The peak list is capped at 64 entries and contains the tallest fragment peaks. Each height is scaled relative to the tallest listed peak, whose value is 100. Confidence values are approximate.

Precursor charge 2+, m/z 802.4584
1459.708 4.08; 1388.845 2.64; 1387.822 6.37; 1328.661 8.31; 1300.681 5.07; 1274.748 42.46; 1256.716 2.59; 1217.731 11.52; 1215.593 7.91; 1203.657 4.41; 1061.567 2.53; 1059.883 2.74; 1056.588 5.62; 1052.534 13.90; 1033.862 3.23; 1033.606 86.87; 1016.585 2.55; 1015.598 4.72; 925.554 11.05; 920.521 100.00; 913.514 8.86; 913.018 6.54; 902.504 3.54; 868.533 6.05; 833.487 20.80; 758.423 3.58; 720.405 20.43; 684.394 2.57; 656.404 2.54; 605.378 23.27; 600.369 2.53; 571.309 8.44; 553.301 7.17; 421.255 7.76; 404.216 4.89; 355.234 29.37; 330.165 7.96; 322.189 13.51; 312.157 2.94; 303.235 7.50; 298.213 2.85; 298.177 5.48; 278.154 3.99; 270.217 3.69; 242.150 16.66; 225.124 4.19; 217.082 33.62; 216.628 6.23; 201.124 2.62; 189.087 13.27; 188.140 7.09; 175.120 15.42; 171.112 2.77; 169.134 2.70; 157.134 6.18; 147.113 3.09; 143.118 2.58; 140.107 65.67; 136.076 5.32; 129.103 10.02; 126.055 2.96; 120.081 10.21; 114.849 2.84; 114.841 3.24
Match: SELGK[+56.0262]LSLDK[+56.0262]VFR, good, 90%
Chemical formula: C73H122N18O22
Monoisotopic mass: 1602.8981 Da
Precursor error: +2.6 ppm
Share of listed intensity explained: 67%
Organism: Homo sapiens
Stretches of unproven order: S1-E2
Interpreted peaks:
1459.708 4.08 ?; 1388.845 2.64 ?; 1387.822 6.37 y11; 1328.661 8.31 ?; 1300.681 5.07 ?; 1274.748 42.46 y10; 1256.716 2.59 ?; 1217.731 11.52 y9; 1215.593 7.91 ?; 1203.657 4.41 ?; 1061.567 2.53 ?; 1059.883 2.74 ?; 1056.588 5.62 ?; 1052.534 13.90 ?; 1033.862 3.23 ?; 1033.606 86.87 y8; 1016.585 2.55 y8-NH3; 1015.598 4.72 y8-H2O; 925.554 11.05 ?; 920.521 100.00 y7; 913.514 8.86 ?; 913.018 6.54 ?; 902.504 3.54 y7-H2O; 868.533 6.05 ?; 833.487 20.80 y6; 758.423 3.58 ?; 720.405 20.43 y5; 684.394 2.57 b6; 656.404 2.54 ?; 605.378 23.27 y4; 600.369 2.53 ?; 571.309 8.44 b5; 553.301 7.17 b5-H2O; 421.255 7.76 y3; 404.216 4.89 ?; 355.234 29.37 internal-LGK[+56.0262]; 330.165 7.96 b3; 322.189 13.51 y2; 312.157 2.94 b3-H2O; 303.235 7.50 ?; 298.213 2.85 internal-K[+56.0262]L; 298.177 5.48 ?; 278.154 3.99 ?; 270.217 3.69 internal-K[+56.0262]L-CO; 242.150 16.66 internal-GK[+56.0262]; 225.124 4.19 ?; 217.082 33.62 b2; 216.628 6.23 ?; 201.124 2.62 internal-LS; 189.087 13.27 a2; 188.140 7.09 ?; 175.120 15.42 y1; 171.112 2.77 internal-LG; 169.134 2.70 ?; 157.134 6.18 ?; 147.113 3.09 ?; 143.118 2.58 internal-LG-CO; 140.107 65.67 ?; 136.076 5.32 ?; 129.103 10.02 ?; 126.055 2.96 ?; 120.081 10.21 imm(F); 114.849 2.84 ?; 114.841 3.24 ?

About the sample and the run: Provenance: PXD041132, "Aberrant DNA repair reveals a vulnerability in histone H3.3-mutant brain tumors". The sample under study is from Homo sapiens. Cleaved with trypsin. Mass spectrometer: Q Exactive HF. Fragmentation method: HCD.